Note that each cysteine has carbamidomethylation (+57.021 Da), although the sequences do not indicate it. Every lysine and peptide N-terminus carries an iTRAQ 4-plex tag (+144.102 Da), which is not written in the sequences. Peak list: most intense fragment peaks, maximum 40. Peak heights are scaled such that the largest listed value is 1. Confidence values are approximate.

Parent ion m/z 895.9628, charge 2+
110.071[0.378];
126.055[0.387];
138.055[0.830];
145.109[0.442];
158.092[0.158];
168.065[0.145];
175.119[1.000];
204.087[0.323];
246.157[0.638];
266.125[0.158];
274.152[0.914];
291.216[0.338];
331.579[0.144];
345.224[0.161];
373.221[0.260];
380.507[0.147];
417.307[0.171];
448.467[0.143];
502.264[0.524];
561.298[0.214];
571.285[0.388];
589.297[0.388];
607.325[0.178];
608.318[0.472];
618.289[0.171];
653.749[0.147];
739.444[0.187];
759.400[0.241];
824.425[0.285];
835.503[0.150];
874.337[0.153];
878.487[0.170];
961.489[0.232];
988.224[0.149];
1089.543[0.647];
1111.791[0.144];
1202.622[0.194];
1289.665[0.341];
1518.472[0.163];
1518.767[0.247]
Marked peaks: {"y1": 175.119, "y7": 824.425, "y8": 961.489, "y10": 1089.543, "y11": 1202.622, "y12": 1289.665, "b1": 274.152, "b2": 373.221, "b3": 502.264, "b4": 589.297, "b6": 759.400, "y1-17": 158.092, "b4-18": 571.285, "a1": 246.157, "a2": 345.224, "a4": 561.298, "internal-GAH": 266.125, "immonium H": 110.071, "cleaved tag": 145.109}
Proposed sequence: EVESIGAHLNAYSTR - almost certain
Modifications: only the fixed ones
Chemical formula: C74[13C]3H123N22[15N]O26
Theoretical neutral mass: 1789.9081 Da
Mass error: +1.7 ppm
Share of listed intensity explained: 60%
Organism: Mus musculus
Residues the ladder does not order: L9-T14

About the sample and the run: Biological source: Mus musculus. Sample conditions: material: sperm; itraq mix: Cmtm4 knockout and wild type. Peptides were produced with trypsin as the protease. Note that the instrument was Q Exactive.